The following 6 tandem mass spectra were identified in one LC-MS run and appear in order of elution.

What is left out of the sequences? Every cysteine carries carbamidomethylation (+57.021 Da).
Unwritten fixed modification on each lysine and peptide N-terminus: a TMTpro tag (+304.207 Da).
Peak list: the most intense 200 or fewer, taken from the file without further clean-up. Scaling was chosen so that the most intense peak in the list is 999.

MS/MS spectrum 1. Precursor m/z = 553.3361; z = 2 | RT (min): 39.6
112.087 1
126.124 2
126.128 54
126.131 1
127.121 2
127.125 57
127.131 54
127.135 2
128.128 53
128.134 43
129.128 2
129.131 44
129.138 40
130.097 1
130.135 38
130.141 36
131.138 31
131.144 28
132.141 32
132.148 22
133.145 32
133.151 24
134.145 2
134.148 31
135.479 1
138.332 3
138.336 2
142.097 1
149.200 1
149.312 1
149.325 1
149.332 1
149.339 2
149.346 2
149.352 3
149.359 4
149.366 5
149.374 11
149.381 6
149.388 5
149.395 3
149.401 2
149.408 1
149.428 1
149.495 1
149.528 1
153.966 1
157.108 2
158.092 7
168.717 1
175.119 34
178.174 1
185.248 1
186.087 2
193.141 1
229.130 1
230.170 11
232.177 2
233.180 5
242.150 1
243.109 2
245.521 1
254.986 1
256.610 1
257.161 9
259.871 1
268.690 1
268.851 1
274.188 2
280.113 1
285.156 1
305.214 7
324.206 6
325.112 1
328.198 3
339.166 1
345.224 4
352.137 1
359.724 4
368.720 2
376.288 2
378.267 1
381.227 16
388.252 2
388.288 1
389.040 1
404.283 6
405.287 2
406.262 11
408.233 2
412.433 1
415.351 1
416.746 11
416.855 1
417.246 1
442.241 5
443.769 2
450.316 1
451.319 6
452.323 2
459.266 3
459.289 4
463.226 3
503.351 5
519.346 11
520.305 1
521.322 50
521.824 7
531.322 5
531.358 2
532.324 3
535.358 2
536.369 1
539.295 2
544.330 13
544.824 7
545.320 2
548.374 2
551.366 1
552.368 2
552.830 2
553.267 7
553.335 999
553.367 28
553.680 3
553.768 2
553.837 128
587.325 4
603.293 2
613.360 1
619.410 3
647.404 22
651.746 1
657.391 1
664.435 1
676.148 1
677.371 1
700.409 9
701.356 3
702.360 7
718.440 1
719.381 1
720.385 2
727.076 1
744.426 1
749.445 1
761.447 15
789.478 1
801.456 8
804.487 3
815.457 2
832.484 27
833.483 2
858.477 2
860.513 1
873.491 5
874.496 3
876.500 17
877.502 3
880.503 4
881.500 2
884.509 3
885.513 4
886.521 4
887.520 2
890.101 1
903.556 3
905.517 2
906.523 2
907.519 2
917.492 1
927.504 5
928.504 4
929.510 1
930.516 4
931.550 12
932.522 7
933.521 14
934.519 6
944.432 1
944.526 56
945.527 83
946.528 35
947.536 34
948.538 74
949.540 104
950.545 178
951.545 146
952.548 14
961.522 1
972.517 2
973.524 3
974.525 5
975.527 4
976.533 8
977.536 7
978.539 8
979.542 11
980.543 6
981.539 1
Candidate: TLQNAVR
Confidence: 99%
Backbone bonds with an ion: 6 of 6
Explained peaks:
imm(R-NH3)	112.087
reporter ion	126.124
reporter ion	126.128
reporter ion	126.131
reporter ion	127.121
reporter ion	127.125
reporter ion	127.131
reporter ion	127.135
reporter ion	128.128
reporter ion	128.134
reporter ion	129.128
reporter ion	129.131
reporter ion	129.138
reporter ion	130.135
reporter ion	130.141
reporter ion	131.138
reporter ion	131.144
reporter ion	132.141
reporter ion	132.148
reporter ion	133.145
reporter ion	133.151
reporter ion	134.145
reporter ion	134.148
y1-H2O	157.108
y1-NH3	158.092
y1	175.119
y2-NH3	257.161
y2	274.188
cleaved tag	305.214
y3-NH3	328.198
y3	345.224
a1	378.267
b1	406.262
y4-NH3	442.241
y4	459.266
b2	519.346
parent-H2O 2+	544.330
parent-NH3 2+	544.824
parent 2+	553.335
y5	587.325
a3	619.410
b3	647.404
y6	700.409
b4-NH3	744.426
b4	761.447
a5	804.487
b5-NH3	815.457
b5	832.484
b5 13C	833.483
a6	903.556
b6	931.550

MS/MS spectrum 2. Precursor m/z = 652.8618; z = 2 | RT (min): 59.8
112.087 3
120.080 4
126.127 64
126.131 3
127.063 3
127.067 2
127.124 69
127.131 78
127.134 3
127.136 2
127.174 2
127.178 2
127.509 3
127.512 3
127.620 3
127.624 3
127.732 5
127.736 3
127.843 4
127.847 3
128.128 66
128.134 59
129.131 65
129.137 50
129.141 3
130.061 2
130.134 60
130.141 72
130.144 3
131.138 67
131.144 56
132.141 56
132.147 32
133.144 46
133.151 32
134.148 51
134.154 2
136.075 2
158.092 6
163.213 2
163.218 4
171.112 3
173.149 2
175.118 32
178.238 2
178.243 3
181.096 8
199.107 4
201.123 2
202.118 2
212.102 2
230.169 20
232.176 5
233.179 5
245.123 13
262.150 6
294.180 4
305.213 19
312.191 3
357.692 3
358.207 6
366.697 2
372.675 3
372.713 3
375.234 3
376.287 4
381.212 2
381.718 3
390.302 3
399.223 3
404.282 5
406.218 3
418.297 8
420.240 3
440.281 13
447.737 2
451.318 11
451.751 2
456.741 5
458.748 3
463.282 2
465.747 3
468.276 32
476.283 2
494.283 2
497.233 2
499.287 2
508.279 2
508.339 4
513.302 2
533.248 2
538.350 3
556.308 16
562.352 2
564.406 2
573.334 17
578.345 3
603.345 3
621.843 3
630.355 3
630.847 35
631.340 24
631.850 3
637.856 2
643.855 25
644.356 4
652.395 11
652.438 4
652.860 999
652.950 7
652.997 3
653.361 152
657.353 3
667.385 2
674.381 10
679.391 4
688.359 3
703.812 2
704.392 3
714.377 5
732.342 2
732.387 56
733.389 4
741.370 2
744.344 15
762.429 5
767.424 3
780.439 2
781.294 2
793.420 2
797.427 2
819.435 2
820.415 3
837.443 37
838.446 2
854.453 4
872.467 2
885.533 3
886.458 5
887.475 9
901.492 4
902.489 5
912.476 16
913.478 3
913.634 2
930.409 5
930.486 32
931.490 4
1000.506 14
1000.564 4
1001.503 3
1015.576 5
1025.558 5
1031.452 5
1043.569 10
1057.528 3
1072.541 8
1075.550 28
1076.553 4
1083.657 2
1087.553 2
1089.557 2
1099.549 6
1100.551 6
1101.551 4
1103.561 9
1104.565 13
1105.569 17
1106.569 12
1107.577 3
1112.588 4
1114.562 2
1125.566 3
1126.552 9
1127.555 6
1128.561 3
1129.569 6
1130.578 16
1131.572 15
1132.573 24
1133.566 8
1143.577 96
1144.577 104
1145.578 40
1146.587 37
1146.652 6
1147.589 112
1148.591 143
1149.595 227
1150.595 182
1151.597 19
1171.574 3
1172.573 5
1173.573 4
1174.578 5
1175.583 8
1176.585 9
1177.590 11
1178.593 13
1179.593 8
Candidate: YYTPTISR
Confidence: 99%
Backbone bonds with an ion: 7 of 7
Explained peaks:
imm(R-NH3)	112.087
reporter ion	126.127
reporter ion	126.131
reporter ion	127.124
reporter ion	127.131
reporter ion	127.134
reporter ion	127.136
reporter ion	128.128
reporter ion	128.134
reporter ion	129.131
reporter ion	129.137
reporter ion	129.141
reporter ion	130.134
reporter ion	130.141
reporter ion	130.144
reporter ion	131.138
reporter ion	131.144
reporter ion	132.141
reporter ion	132.147
reporter ion	133.144
reporter ion	133.151
reporter ion	134.148
reporter ion	134.154
imm(Y)	136.075
y1-NH3	158.092
y1	175.118
y2-NH3	245.123
y2	262.150
int(PTI-H2O)	294.180
cleaved tag	305.213
int(PTI)	312.191
y3-NH3	358.207
y3	375.234
int(PTIS)	399.223
a1	440.281
b1	468.276
y4	476.283
y5-NH3	556.308
y5	573.334
a2	603.345
b2	631.340
parent-H2O 2+	643.855
parent-H2O 2+ 13C	644.356
parent 2+	652.860
parent 2+ 13C	653.361
y6-NH3	657.353
y6	674.381
a3	704.392
b3-H2O	714.377
b3	732.387
b3 13C	733.389
y7-H2O	819.435
y7-NH3	820.415
y7	837.443
y7 13C	838.446
a5	902.489
b5-H2O	912.476
b5-H2O 13C	913.478
b5	930.486
b5 13C	931.490
a6	1015.576
b6-H2O	1025.558
b6	1043.569
b7-H2O	1112.588

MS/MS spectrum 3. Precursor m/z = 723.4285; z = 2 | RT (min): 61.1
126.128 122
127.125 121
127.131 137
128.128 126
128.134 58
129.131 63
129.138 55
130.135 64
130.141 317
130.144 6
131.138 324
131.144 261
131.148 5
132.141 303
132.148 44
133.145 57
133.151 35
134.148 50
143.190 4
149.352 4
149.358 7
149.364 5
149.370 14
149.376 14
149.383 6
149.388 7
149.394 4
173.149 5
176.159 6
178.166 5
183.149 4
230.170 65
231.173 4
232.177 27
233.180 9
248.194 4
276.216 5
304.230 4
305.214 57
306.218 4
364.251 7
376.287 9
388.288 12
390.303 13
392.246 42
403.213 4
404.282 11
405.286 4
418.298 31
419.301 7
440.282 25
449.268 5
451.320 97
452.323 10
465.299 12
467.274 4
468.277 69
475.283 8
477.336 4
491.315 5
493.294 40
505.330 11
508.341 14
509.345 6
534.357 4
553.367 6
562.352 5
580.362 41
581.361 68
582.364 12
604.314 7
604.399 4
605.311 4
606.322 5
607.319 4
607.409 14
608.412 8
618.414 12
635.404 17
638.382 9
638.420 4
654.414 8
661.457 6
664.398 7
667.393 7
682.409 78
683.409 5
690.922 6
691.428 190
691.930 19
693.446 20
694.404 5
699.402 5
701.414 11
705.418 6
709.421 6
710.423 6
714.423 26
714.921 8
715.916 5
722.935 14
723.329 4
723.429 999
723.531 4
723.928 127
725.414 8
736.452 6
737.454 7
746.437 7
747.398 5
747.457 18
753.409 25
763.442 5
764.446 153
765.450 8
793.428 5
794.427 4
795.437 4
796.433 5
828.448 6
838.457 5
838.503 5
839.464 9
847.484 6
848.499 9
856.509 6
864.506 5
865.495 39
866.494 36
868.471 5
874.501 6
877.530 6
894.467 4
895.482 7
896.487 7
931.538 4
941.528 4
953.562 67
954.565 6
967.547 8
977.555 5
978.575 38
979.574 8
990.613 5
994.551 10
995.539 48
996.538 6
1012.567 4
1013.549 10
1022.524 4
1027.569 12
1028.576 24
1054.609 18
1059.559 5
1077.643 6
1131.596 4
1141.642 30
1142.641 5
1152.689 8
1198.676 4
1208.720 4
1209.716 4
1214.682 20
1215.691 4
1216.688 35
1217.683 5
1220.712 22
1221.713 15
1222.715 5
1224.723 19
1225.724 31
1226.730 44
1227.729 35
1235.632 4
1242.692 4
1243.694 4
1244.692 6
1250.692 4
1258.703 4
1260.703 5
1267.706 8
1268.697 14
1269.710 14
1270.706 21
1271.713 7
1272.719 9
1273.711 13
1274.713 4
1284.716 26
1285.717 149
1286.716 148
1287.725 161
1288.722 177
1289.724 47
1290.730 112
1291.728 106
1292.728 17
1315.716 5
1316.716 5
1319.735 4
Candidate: SIIETM[Oxidation]K
Confidence: 90%
Backbone bonds with an ion: 6 of 6
Explained peaks:
reporter ion	126.128
reporter ion	127.125
reporter ion	127.131
reporter ion	128.128
reporter ion	128.134
reporter ion	129.131
reporter ion	129.138
reporter ion	130.135
reporter ion	130.141
reporter ion	130.144
reporter ion	131.138
reporter ion	131.144
reporter ion	131.148
reporter ion	132.141
reporter ion	132.148
reporter ion	133.145
reporter ion	133.151
reporter ion	134.148
cleaved tag	305.214
cleaved tag 13C	306.218
a1	364.251
b1	392.246
y1	451.320
y1 13C	452.323
a2	477.336
b2	505.330
y2-CH4SO	534.357
b3	618.414
y3-CH4SO	635.404
parent-CH4SO 2+	691.428
parent-CH4SO 2+ 13C	691.930
y3	699.402
parent-H2O 2+	714.423
parent-H2O 2+ 13C	714.921
parent 2+	723.429
parent 2+ 13C	723.928
b4	747.457
y4-CH4SO	764.446
y4-CH4SO 13C	765.450
y4	828.448
b5	848.499
y5-CH4SO	877.530
b6-CH4SO	931.538
y5	941.528
a6	967.547
y6-CH4SO	990.613
b6	995.539
b6 13C	996.538
y6	1054.609

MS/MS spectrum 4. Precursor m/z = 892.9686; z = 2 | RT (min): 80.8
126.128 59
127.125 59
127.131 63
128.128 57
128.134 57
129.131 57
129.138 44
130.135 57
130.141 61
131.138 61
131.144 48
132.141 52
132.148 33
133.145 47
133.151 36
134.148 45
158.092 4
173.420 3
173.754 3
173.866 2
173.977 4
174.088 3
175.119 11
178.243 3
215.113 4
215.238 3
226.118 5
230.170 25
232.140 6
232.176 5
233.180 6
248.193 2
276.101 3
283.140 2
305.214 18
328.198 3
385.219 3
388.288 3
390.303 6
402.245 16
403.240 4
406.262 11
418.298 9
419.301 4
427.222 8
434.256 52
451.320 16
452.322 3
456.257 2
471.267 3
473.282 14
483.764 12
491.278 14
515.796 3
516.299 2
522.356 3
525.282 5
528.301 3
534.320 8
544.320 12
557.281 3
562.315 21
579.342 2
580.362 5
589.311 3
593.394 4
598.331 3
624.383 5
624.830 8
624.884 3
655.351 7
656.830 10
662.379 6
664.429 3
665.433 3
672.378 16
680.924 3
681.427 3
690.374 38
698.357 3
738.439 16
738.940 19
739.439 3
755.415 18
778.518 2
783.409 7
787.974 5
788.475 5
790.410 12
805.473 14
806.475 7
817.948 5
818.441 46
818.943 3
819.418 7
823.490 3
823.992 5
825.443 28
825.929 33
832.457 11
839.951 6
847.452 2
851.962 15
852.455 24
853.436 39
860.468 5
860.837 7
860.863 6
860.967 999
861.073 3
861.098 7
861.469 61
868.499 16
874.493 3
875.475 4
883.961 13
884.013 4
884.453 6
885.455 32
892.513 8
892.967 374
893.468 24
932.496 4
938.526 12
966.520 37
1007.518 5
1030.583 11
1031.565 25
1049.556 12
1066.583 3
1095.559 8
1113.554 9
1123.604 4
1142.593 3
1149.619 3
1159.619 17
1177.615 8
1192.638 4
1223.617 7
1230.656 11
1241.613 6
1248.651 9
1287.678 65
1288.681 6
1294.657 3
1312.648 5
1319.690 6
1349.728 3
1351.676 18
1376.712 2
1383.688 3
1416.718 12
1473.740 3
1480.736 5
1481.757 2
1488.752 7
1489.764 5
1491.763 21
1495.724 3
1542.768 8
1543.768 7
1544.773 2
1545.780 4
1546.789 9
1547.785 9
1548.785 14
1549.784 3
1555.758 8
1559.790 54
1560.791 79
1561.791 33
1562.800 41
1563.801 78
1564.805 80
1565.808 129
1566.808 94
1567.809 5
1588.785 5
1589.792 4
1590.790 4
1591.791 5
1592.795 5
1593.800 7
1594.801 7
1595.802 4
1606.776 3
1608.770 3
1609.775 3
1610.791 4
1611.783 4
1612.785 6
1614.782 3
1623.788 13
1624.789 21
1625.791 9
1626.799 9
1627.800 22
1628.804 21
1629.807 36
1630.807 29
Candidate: EGAQYLM[Oxidation]QAAGLGR
Confidence: 90%
Backbone bonds with an ion: 12 of 13
Explained peaks:
reporter ion	126.128
reporter ion	127.125
reporter ion	127.131
reporter ion	128.128
reporter ion	128.134
reporter ion	129.131
reporter ion	129.138
reporter ion	130.135
reporter ion	130.141
reporter ion	131.138
reporter ion	131.144
reporter ion	132.141
reporter ion	132.148
reporter ion	133.145
reporter ion	133.151
reporter ion	134.148
y1-NH3	158.092
y1	175.119
y2-NH3	215.113
y2	232.140
cleaved tag	305.214
y3-NH3	328.198
y4-NH3	385.219
y4	402.245
a1	406.262
b1	434.256
y5-NH3	456.257
y5	473.282
b2	491.278
a3	534.320
y6	544.320
b3	562.315
y7-NH3	655.351
a4	662.379
y7	672.378
b4	690.374
y8-CH4SO	755.415
y8	819.418
a5	825.443
b5	853.436
parent-CH4SO 2+	860.967
parent-CH4SO 2+ 13C	861.469
y9-CH4SO	868.499
parent-H2O 2+	883.961
parent 2+	892.967
parent 2+ 13C	893.468
y9	932.496
a6	938.526
b6	966.520
y10-CH4SO	1031.565
b7-CH4SO	1049.556
y10	1095.559
b7	1113.554
y11-CH4SO	1159.619
b8-CH4SO	1177.615
y11	1223.617
y12-CH4SO	1230.656
b8	1241.613
b9-CH4SO	1248.651
y13-CH4SO	1287.678
y13-CH4SO 13C	1288.681
y12	1294.657
b9	1312.648
b10-CH4SO	1319.690
y13	1351.676
b11-CH4SO	1376.712
b10	1383.688
b13-NH3	1593.800
b13-NH3 13C	1594.801
b13-NH3 13C2	1595.802

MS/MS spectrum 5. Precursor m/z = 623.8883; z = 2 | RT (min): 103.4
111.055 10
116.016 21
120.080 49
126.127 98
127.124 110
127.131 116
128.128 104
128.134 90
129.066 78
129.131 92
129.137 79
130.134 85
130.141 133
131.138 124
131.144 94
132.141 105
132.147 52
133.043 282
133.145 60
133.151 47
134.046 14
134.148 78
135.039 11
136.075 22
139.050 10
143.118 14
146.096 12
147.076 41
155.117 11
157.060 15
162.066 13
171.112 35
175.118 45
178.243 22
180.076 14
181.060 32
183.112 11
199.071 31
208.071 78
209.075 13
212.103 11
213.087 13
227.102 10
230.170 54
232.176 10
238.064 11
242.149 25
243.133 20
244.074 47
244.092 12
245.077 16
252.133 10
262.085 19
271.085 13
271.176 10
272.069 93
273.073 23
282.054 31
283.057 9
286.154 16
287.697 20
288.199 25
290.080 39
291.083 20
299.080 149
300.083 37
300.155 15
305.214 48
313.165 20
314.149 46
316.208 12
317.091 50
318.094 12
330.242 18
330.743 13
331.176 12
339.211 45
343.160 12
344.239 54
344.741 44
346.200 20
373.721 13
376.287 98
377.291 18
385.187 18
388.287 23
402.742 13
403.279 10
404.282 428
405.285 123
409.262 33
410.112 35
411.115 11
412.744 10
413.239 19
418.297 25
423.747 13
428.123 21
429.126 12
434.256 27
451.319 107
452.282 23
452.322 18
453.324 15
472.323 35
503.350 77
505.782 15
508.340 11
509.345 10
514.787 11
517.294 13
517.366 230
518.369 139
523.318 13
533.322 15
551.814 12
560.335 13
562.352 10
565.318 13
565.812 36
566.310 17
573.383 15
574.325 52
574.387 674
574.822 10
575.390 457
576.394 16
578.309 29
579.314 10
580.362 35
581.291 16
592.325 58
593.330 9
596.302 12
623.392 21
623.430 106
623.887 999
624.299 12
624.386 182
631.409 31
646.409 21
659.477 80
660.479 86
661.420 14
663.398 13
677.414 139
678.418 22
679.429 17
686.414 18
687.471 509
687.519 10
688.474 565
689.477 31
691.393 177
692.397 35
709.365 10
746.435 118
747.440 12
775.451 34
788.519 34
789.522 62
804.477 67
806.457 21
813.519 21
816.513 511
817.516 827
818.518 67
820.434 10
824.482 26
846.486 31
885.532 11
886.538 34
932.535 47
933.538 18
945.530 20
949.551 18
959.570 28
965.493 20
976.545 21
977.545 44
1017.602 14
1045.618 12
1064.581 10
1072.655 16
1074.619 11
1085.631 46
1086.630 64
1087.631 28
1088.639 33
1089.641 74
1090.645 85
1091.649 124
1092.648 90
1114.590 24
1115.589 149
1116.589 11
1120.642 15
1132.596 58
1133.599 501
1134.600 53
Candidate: EVIEALLR
Confidence: 90%
Backbone bonds with an ion: 7 of 7
Explained peaks:
reporter ion	126.127
reporter ion	127.124
reporter ion	127.131
reporter ion	128.128
reporter ion	128.134
reporter ion	129.131
reporter ion	129.137
reporter ion	130.134
reporter ion	130.141
reporter ion	131.138
reporter ion	131.144
reporter ion	132.141
reporter ion	132.147
reporter ion	133.145
reporter ion	133.151
reporter ion	134.148
y1	175.118
y2-NH3	271.176
y2	288.199
cleaved tag	305.214
b1	434.256
y4	472.323
b2	533.322
parent 2+	623.887
parent 2+ 13C	624.386
b3	646.409
b4	775.451
y7	813.519
b5	846.486
b6	959.570
b7	1072.655

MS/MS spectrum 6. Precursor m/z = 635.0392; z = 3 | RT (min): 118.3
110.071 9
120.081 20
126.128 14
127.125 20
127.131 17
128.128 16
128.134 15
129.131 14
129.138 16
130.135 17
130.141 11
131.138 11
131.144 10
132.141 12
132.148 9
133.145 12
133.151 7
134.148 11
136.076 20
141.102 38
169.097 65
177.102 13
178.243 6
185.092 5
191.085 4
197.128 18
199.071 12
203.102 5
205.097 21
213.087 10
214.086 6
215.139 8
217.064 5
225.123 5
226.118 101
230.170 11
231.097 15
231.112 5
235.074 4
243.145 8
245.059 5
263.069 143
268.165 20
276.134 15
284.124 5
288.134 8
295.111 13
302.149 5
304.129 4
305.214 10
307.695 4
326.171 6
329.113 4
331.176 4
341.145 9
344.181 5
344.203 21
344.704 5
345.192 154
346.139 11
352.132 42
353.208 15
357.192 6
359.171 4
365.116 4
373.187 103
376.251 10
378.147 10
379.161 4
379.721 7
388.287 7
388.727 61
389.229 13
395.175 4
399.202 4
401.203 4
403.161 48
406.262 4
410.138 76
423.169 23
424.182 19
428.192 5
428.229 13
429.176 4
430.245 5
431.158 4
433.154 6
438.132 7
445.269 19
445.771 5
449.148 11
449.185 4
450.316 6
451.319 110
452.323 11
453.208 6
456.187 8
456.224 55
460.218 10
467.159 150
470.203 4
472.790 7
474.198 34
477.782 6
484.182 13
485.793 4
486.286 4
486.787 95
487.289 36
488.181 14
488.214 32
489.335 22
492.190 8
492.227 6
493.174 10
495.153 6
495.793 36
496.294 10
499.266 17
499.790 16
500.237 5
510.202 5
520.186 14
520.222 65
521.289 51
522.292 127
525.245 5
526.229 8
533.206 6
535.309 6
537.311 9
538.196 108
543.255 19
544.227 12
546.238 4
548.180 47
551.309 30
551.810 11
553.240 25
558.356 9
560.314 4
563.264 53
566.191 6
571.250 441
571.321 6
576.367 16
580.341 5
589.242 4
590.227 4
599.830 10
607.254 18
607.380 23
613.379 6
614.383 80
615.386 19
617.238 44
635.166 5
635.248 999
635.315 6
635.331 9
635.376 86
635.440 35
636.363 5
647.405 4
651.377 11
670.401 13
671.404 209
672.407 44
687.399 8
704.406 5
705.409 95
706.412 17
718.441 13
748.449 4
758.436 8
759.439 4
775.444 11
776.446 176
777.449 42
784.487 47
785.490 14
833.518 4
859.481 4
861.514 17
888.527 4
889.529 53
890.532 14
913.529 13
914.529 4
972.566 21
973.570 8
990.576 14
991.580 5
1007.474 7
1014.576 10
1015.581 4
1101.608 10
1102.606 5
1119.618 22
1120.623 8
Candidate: ALSEALTELGYK
Confidence: 99%
Backbone bonds with an ion: 11 of 11
Explained peaks:
reporter ion	126.128
reporter ion	127.125
reporter ion	127.131
reporter ion	128.128
reporter ion	128.134
reporter ion	129.131
reporter ion	129.138
reporter ion	130.135
reporter ion	130.141
reporter ion	131.138
reporter ion	131.144
reporter ion	132.141
reporter ion	132.148
reporter ion	133.145
reporter ion	133.151
reporter ion	134.148
imm(Y)	136.076
cleaved tag	305.214
y2 2+	307.695
int(LTE-H2O)	326.171
int(LTE)	344.181
b1	376.251
int(LSEA)	401.203
y1	451.319
y1 13C	452.323
b2	489.335
b3-H2O	558.356
b3	576.367
y2	614.383
y2 13C	615.386
y3	671.404
y3 13C	672.407
b4-H2O	687.399
b4	705.409
b4 13C	706.412
a5	748.449
b5-H2O	758.436
b5-H2O 13C	759.439
b5	776.446
b5 13C	777.449
y4	784.487
y4 13C	785.490
b6	889.529
b6 13C	890.532
y5	913.529
y5 13C	914.529
b7-H2O	972.566
b7-H2O 13C	973.570
b7	990.576
b7 13C	991.580
y6	1014.576
y6 13C	1015.581
b8-H2O	1101.608
b8-H2O 13C	1102.606
b8	1119.618
b8 13C	1120.623

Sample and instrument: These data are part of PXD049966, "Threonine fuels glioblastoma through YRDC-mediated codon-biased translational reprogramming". Organism: Homo sapiens. The study asks how threonine and the tRNA t6A-modifying enzyme YRDC support elevated translation in glioblastoma stem cells. Proteomes of patient-derived glioblastoma stem cells grown in control or threonine-altered medium were compared using multiplexed TMTpro labelling. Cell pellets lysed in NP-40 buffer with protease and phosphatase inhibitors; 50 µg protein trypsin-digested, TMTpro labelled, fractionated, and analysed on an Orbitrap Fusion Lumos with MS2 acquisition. Experimental condition: strain: GSC456; material: glioblastoma stem cells; health: glioblastoma; fraction: 04. The peptides result from digestion with trypsin. These are HCD spectra acquired on Orbitrap Fusion Lumos.